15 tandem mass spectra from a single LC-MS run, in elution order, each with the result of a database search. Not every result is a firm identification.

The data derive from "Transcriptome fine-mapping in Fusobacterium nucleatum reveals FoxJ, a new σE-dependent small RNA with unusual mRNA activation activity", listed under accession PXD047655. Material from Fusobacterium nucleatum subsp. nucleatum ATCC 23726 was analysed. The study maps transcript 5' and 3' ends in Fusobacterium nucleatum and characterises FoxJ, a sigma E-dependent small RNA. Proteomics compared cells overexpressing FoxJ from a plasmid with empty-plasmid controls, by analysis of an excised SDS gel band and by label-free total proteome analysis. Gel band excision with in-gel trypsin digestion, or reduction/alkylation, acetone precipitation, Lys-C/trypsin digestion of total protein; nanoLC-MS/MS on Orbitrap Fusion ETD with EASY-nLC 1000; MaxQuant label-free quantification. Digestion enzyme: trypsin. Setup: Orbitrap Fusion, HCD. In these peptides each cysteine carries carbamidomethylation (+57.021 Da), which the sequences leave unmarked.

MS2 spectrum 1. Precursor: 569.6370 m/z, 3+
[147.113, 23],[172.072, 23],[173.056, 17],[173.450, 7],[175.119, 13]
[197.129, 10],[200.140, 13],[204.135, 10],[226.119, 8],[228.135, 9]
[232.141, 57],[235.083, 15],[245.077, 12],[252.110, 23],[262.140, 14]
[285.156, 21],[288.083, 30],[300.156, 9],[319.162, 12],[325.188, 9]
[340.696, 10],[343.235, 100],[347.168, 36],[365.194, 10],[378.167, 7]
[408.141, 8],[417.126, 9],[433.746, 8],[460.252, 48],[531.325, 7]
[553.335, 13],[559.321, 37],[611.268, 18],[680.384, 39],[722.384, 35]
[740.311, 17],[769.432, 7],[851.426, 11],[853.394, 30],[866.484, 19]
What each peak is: {"147.113": "y_1", "235.083": "b_2-NH3", "252.110": "b_2", "365.194": "b_3", "433.746": "y_7++", "531.325": "y_4", "769.432": "y_6", "866.484": "y_7"}
Candidate: NHIYVDVPTHIDRK 90%
Elemental formula: C76H119N23O22; Theoretical neutral mass: 1705.8900 Da
Probable second peptide in the scan: NGIIEYEDGK [z=2] - b_2 172.072, y_2 204.135, b_3 285.156, y_3 319.162, y_5 611.268, y_6 740.311, y_7 853.394

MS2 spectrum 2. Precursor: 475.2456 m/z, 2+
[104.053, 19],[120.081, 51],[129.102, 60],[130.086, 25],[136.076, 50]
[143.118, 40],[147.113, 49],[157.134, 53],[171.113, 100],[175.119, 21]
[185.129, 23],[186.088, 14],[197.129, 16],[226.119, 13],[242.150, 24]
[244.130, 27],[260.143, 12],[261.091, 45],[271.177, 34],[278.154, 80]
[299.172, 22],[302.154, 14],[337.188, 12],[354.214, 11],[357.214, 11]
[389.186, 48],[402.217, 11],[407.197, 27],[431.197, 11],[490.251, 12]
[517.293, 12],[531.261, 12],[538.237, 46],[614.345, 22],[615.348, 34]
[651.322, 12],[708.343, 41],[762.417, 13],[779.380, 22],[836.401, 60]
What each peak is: {"104.053": "immonium M", "129.102": "y_1-H2O", "130.086": "y_1-NH3", "143.118": "a_2", "147.113": "y_1", "171.113": "b_2", "186.088": "GAG internal", "242.150": "b_3", "260.143": "y_2-H2O", "261.091": "ME internal", "271.177": "a_4", "278.154": "y_2", "299.172": "b_4", "302.154": "GLM internal", "389.186": "y_3-H2O", "407.197": "y_3", "431.197": "GLME internal", "538.237": "y_4", "651.322": "y_5", "708.343": "y_6", "779.380": "y_7", "836.401": "y_8"}
Candidate: LGAGLMEMK 99%
Elemental formula: C40H72N10O12S2; Theoretical neutral mass: 948.4773 Da

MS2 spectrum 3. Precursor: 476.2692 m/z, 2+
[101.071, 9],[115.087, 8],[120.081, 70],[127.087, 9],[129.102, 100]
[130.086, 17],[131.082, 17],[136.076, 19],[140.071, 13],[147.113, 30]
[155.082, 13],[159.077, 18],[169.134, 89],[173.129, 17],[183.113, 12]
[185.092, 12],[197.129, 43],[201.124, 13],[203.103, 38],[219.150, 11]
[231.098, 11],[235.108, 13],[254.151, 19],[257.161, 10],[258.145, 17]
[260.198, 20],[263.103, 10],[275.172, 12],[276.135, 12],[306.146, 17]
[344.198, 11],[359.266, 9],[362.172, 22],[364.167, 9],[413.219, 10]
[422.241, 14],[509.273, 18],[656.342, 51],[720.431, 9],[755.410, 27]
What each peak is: {"101.071": "immonium Q", "120.081": "immonium F", "129.102": "y_1-H2O", "130.086": "y_1-NH3", "147.113": "y_1", "169.134": "a_2", "197.129": "b_2", "235.108": "FS internal", "257.161": "y_2-H2O", "258.145": "y_2-NH3", "275.172": "y_2", "276.135": "FQ internal", "344.198": "PVF internal", "422.241": "y_3", "509.273": "y_4", "656.342": "y_5", "755.410": "y_6"}
Candidate: VPVFSFQK 99%
Elemental formula: C47H70N10O11; Theoretical neutral mass: 950.5226 Da

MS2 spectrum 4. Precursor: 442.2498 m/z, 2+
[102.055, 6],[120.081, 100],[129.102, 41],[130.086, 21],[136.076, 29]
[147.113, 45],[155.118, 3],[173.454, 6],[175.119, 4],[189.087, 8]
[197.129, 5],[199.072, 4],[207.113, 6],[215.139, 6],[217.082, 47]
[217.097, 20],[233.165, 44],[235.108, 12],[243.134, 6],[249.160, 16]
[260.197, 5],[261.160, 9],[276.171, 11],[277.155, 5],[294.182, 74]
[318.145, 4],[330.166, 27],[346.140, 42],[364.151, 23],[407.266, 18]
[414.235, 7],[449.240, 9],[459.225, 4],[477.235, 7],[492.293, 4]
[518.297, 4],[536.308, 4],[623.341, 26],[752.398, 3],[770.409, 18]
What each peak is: {"102.055": "immonium E", "120.081": "immonium F", "129.102": "y_1-H2O", "130.086": "y_1-NH3", "147.113": "y_1", "189.087": "SE-CO internal", "199.072": "SE-H2O internal", "207.113": "FS-CO internal", "215.139": "EI-CO internal", "217.082": "SE internal", "217.097": "FS-H2O internal", "233.165": "a_2", "235.108": "FS internal", "243.134": "EI internal", "261.160": "b_2", "276.171": "y_2-H2O", "277.155": "y_2-NH3", "294.182": "y_2", "330.166": "SEI internal", "346.140": "FSE-H2O internal", "364.151": "FSE internal", "407.266": "y_3", "449.240": "a_4", "459.225": "b_4-H2O", "477.235": "b_4", "518.297": "y_4-H2O", "536.308": "y_4", "623.341": "y_5", "752.398": "y_6-H2O", "770.409": "y_6"}
Candidate: IFSEIFK 99%
Elemental formula: C44H66N8O11; Theoretical neutral mass: 882.4851 Da

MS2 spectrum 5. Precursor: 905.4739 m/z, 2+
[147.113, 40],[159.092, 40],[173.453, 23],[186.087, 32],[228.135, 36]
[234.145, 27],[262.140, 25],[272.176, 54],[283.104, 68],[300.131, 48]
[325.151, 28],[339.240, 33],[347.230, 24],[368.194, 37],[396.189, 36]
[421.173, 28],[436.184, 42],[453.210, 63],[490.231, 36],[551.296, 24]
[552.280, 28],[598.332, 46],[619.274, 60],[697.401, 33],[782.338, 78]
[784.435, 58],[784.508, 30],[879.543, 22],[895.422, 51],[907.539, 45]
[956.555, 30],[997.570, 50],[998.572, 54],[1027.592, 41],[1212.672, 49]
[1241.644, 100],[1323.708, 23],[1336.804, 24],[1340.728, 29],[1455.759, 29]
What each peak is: {"147.113": "y_1", "186.087": "b_2", "234.145": "y_2", "283.104": "b_3-NH3", "300.131": "b_3", "347.230": "y_3", "396.189": "b_4-NH3", "421.173": "YQE internal", "453.210": "b_5-NH3", "490.231": "PTYQ internal", "551.296": "b_6-H2O", "552.280": "b_6-NH3", "619.274": "PTYQE internal", "782.338": "PTYQEY internal", "1241.644": "y_10"}
Candidate: QGNLGVPTYQEYIISK 90%
Elemental formula: C82H128N20O26; Theoretical neutral mass: 1808.9309 Da

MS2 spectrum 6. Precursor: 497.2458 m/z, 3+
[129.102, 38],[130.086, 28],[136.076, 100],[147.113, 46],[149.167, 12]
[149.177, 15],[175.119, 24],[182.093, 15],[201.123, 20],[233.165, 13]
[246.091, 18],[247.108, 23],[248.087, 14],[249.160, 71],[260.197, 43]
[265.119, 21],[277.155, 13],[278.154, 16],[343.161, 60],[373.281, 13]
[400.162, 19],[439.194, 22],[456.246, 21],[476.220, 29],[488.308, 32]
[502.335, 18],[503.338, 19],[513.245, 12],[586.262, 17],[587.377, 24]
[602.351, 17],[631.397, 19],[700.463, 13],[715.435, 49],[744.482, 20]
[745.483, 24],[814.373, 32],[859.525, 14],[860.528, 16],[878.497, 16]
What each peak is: {"129.102": "y_1-H2O", "130.086": "y_1-NH3", "147.113": "y_1", "278.154": "y_2"}
Candidate: (pyro)-QAQEFIDHFIMK 60%

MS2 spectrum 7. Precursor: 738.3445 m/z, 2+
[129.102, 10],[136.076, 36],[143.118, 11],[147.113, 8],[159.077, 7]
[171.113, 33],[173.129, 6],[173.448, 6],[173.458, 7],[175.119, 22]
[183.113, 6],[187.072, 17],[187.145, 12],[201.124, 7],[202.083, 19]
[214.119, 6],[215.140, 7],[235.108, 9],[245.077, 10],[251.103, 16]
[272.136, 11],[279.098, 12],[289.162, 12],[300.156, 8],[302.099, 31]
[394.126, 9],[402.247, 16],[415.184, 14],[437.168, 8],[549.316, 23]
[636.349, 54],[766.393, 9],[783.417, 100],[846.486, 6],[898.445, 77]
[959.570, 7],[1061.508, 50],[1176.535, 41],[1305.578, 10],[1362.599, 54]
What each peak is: {"136.076": "immonium Y", "143.118": "a_2", "159.077": "GE-CO internal", "171.113": "b_2", "175.119": "y_1", "187.072": "GE internal", "235.108": "FS internal", "245.077": "ED internal", "251.103": "DY-CO internal", "272.136": "y_2-NH3", "279.098": "DY internal", "289.162": "y_2", "300.156": "b_3", "302.099": "GED internal", "394.126": "DYD internal", "402.247": "y_3", "415.184": "b_4", "549.316": "y_4", "636.349": "y_5", "766.393": "y_6-NH3", "783.417": "y_6", "898.445": "y_7", "1061.508": "y_8", "1176.535": "y_9", "1305.578": "y_10", "1362.599": "y_11"}
Candidate: IGEDYDFSFLNR 99%
Elemental formula: C67H94N16O22; Theoretical neutral mass: 1474.6729 Da

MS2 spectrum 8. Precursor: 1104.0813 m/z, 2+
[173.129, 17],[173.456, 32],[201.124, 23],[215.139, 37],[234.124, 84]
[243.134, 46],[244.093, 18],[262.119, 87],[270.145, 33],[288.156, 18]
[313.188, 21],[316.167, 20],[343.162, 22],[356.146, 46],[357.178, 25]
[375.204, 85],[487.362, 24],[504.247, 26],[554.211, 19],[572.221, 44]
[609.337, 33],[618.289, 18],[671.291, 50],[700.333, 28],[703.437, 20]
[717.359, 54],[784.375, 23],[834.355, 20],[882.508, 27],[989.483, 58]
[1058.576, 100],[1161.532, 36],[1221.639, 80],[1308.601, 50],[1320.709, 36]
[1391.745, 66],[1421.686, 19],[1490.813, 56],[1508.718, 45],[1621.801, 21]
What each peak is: {"215.139": "IE-CO internal", "234.124": "a_2", "243.134": "IE internal", "244.093": "EN internal", "262.119": "b_2", "313.188": "NVV internal", "343.162": "ENV internal", "356.146": "PEE internal", "357.178": "IEN internal", "375.204": "b_3", "487.362": "y_4", "504.247": "b_4", "572.221": "PEESE internal", "618.289": "b_5", "671.291": "PEESEV internal", "700.333": "b_6-NH3", "703.437": "y_6", "717.359": "b_6", "1058.576": "y_9", "1221.639": "y_10", "1320.709": "y_11", "1391.745": "y_12", "1490.813": "y_13"}
Candidate: NFIENVVAVYPEESEVLKK 99%
Elemental formula: C101H159N23O32; Theoretical neutral mass: 2206.1522 Da

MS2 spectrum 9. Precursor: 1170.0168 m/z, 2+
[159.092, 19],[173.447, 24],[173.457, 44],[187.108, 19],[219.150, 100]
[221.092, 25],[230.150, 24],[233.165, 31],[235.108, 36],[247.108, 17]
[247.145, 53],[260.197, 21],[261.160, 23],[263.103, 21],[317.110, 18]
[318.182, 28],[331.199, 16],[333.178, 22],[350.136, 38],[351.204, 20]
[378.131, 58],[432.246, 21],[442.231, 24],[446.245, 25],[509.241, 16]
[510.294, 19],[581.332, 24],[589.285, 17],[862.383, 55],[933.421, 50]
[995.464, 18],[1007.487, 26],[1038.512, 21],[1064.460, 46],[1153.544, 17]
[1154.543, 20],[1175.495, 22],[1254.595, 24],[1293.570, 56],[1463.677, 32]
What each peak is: {"187.108": "b_2", "333.178": "y_3", "432.246": "y_4", "933.421": "y_10-NH3", "1007.487": "y_11"}
Candidate: VSIACMDFNFM(ox)GGSMGSVVGEK 40%; alternatively VSIACM(ox)DFNFMGGSMGSVVGEK 15%
Positional isomers that this scan does not fully resolve.

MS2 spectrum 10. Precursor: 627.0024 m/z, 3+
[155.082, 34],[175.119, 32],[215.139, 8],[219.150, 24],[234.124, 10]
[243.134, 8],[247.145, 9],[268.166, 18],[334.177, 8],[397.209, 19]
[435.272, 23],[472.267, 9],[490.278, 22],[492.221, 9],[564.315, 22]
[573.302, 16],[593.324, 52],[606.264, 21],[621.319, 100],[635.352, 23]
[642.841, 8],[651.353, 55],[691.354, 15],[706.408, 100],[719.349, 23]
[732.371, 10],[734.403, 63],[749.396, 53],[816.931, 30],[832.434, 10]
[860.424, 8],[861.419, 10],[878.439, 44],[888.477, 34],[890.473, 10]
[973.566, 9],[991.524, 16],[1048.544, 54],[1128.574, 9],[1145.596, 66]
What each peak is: {"155.082": "PG internal", "175.119": "y_1", "215.139": "LE-CO internal", "219.150": "VF-CO internal", "243.134": "LE internal", "247.145": "VF internal", "268.166": "IPG internal", "334.177": "VFS internal", "397.209": "PGLE internal", "435.272": "y_3", "472.267": "b_4-H2O", "490.278": "b_4", "564.315": "y_4", "573.302": "y_10++", "593.324": "a_5", "621.319": "b_5", "635.352": "y_5", "706.408": "a_6", "732.371": "y_6-NH3", "734.403": "b_6", "749.396": "y_6", "860.424": "y_7-H2O", "861.419": "y_7-NH3", "878.439": "y_7", "888.477": "b_8", "991.524": "y_8", "1048.544": "y_9", "1128.574": "y_10-NH3", "1145.596": "y_10"}
Candidate: RVFSMIPGLENAEFIR 99%
Elemental formula: C85H135N23O23S; Theoretical neutral mass: 1877.9822 Da

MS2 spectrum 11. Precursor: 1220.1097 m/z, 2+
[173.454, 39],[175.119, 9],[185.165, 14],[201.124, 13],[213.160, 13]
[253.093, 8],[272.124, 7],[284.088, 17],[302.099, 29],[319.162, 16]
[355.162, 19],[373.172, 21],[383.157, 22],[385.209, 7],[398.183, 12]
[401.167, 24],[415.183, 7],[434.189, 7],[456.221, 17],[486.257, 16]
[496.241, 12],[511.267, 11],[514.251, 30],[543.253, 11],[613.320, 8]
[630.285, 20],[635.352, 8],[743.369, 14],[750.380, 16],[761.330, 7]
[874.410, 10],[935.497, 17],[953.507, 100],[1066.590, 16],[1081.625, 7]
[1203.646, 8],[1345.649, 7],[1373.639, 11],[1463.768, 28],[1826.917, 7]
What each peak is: {"185.165": "VL-CO internal", "201.124": "VT internal", "213.160": "VL internal", "253.093": "HD internal", "272.124": "GDV internal", "284.088": "b_3-H2O", "302.099": "b_3", "319.162": "y_3", "373.172": "a_4", "383.157": "b_4-H2O", "385.209": "GDVL internal", "398.183": "PYH internal", "401.167": "b_4", "456.221": "y_4", "486.257": "a_5", "496.241": "b_5-H2O", "511.267": "PYHI internal", "514.251": "b_5", "543.253": "y_5", "613.320": "b_6", "630.285": "y_6", "635.352": "PIISSH internal", "743.369": "y_7", "935.497": "y_9-H2O", "953.507": "y_9", "1066.590": "y_10", "1203.646": "y_11", "1345.649": "a_12", "1373.639": "b_12", "1463.768": "y_13", "1826.917": "y_16"}
Candidate: EGDVLVTFDPYHIPIISSHDGK 99%
Elemental formula: C111H167N27O35; Theoretical neutral mass: 2438.2118 Da

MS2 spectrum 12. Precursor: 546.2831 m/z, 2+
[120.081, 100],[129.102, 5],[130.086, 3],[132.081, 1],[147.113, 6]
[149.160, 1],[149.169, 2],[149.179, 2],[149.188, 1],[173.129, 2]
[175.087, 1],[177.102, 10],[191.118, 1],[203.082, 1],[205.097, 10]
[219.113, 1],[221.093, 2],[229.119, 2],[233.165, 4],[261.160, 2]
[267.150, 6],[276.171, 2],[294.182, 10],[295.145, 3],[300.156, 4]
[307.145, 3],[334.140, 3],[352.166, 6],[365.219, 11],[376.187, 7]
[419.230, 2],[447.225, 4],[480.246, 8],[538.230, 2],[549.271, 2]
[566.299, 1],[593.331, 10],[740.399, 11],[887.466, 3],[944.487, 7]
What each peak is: {"120.081": "immonium F", "129.102": "y_1-H2O", "130.086": "y_1-NH3", "147.113": "y_1", "177.102": "a_2", "191.118": "AF-CO internal", "205.097": "b_2", "219.113": "AF internal", "229.119": "LD internal", "233.165": "FL-CO internal", "261.160": "FL internal", "267.150": "FF-CO internal", "276.171": "y_2-H2O", "294.182": "y_2", "295.145": "FF internal", "300.156": "LDA internal", "334.140": "DAF internal", "352.166": "b_3", "365.219": "y_3", "376.187": "FLD internal", "447.225": "FLDA internal", "480.246": "y_4", "593.331": "y_5", "740.399": "y_6", "887.466": "y_7", "944.487": "y_8"}
Candidate: FGFFLDAFK 99%
Elemental formula: C57H74N10O12; Theoretical neutral mass: 1090.5488 Da

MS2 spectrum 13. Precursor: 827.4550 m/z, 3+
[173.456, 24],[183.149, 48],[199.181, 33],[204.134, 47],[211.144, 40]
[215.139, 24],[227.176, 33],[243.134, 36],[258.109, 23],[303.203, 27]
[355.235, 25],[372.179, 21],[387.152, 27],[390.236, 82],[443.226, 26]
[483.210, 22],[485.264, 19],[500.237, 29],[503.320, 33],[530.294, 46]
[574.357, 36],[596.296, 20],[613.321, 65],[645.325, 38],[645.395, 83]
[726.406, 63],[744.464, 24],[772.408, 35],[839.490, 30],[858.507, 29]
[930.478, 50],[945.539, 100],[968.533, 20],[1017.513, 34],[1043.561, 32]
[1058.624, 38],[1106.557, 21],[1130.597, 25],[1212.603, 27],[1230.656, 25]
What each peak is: {"183.149": "PL-CO internal", "199.181": "a_2", "204.134": "y_2", "211.144": "PL internal", "215.139": "EI-CO internal", "227.176": "b_2", "243.134": "EI internal", "258.109": "QE internal", "303.203": "y_3", "355.235": "b_3", "372.179": "EEI internal", "387.152": "QEE internal", "390.236": "y_4", "485.264": "EEIL internal", "500.237": "LQEE internal", "503.320": "y_5", "574.357": "y_6", "596.296": "b_5-NH3", "613.321": "b_5", "645.395": "y_7", "726.406": "b_6", "744.464": "y_8", "839.490": "b_7", "858.507": "y_9", "945.539": "y_10", "968.533": "b_8", "1058.624": "y_11", "1212.603": "b_10"}
Candidate: LLQEEILEEDPLISNVAAISVGK 99%
Elemental formula: C110H186N26O38; Theoretical neutral mass: 2479.3421 Da

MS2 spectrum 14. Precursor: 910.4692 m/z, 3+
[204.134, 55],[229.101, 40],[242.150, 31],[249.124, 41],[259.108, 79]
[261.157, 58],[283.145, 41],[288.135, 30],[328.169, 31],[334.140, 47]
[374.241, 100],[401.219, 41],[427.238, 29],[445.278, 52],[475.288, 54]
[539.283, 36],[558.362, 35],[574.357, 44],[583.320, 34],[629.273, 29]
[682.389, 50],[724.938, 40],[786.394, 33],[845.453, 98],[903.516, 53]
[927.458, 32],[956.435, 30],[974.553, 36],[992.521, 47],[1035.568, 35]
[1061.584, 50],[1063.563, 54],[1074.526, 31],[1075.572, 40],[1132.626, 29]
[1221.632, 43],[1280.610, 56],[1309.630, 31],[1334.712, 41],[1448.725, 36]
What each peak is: {"242.150": "GAL internal", "283.145": "a_2", "328.169": "PMV internal", "427.238": "PMVV internal", "475.288": "y_5", "574.357": "y_6", "629.273": "b_5", "903.516": "y_9", "956.435": "b_8", "974.553": "y_10", "1061.584": "y_11", "1132.626": "y_12"}
Candidate: YFGNFPMVVLINGGSASASEIVSGALK as its M+1 isotope 75%; alternatively YFGDFPMVVLINGGSASASEIVSGALK 15%
The fragments do not clearly separate these candidates.

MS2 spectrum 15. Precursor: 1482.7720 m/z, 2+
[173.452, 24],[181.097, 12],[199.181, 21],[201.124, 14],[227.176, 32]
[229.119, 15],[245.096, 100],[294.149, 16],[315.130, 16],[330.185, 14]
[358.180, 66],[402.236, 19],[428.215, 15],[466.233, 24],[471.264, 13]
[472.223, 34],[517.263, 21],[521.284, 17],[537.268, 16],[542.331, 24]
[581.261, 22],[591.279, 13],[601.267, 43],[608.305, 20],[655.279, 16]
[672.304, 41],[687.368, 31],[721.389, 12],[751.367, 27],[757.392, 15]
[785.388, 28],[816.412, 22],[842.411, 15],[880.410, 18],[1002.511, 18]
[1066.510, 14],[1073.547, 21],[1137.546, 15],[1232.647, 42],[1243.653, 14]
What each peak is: {"199.181": "a_2", "227.176": "b_2", "294.149": "y_2", "402.236": "y_4-CH4SO", "466.233": "y_4", "517.263": "y_5-CH4SO", "581.261": "y_5", "687.368": "y_7-CH4SO", "751.367": "y_7", "816.412": "y_8-CH4SO", "880.410": "y_8", "1002.511": "y_10-CH4SO", "1066.510": "y_10", "1073.547": "y_11-CH4SO", "1137.546": "y_11", "1243.653": "y_13-CH4SO"}
Candidate: ILIPM(ox)INEAIGIYAEGIASVEGIDTAM(ox)K 90%
Elemental formula: C131H218N30O43S2; Theoretical neutral mass: 2963.5235 Da